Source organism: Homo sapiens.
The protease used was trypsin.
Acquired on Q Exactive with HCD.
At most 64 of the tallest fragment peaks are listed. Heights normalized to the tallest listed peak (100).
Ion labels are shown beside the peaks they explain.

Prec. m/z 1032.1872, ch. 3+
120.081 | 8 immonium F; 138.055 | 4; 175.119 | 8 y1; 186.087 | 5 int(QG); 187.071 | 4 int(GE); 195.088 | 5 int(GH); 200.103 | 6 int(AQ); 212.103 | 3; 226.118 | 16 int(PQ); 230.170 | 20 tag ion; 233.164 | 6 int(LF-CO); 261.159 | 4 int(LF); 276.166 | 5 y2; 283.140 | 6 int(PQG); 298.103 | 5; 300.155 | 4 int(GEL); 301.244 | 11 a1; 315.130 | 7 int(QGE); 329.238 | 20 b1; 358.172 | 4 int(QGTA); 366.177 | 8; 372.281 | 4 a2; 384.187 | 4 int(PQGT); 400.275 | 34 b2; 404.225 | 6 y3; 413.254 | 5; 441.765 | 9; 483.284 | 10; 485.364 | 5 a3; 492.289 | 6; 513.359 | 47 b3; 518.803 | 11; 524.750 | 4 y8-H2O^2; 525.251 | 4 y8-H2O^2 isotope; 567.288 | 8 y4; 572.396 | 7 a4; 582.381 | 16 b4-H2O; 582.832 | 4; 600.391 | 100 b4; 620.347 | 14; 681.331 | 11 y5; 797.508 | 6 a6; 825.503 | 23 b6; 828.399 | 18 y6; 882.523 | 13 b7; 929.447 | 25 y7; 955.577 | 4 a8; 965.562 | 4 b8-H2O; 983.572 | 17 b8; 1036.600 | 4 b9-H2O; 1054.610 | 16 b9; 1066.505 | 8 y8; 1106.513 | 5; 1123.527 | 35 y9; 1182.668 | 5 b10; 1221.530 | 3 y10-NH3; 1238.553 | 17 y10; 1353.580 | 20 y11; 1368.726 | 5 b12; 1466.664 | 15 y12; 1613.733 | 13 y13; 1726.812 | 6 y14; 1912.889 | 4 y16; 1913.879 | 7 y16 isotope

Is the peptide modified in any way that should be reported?
Yes. Modification list: a TMT 6/10/11-plex tag on the N-terminus.

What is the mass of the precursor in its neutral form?
Multiplying (m/z − 1.00728) by 3 gives a neutral mass of 3093.540 Da.

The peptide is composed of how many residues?
The peptide has 26 residues.

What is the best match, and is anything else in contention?
[+229.1629]-VALSPQGTAQGELFLDDGHTFNYQTR (99%)

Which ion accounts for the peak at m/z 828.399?
Peak m/z 828.399 -> y6: the last 6 residues (FNYQTR), charge 1+.